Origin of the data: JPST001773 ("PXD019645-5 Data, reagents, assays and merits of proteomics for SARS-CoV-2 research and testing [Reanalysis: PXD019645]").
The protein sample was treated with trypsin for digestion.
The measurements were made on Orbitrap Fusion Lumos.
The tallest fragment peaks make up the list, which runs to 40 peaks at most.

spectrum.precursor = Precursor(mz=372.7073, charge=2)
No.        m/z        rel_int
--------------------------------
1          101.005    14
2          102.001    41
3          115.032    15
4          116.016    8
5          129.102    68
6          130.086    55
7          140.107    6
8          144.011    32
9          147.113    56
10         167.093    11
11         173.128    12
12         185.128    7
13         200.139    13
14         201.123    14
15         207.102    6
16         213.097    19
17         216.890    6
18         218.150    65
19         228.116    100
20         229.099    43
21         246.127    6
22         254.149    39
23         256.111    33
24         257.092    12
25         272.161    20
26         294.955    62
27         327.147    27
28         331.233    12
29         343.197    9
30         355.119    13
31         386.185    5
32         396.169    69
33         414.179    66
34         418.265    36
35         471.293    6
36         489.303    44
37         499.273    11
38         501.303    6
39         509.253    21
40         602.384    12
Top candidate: PVGC[Carbamidomethyl]LAK
How sure: strong
Close rivals: none close
Calculated mass: 743.4000 Da; Precursor mass error: +0.1 ppm; Cleavages seen: 4 of 6; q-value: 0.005; Measured neutral mass: 743.400 Da; Order taken from the database: P1-G3
Interpreted peaks:
396.169	b(4)-H2O
129.102	y(1)-H2O
414.179	b(4)
218.150	y(2)
147.113	y(1)
130.086	y(1)-NH3
254.149	b(3)
509.253	b(5)-H2O
201.123	y(2)-NH3
200.139	y(2)-H2O
331.233	y(3)
386.185	a(4)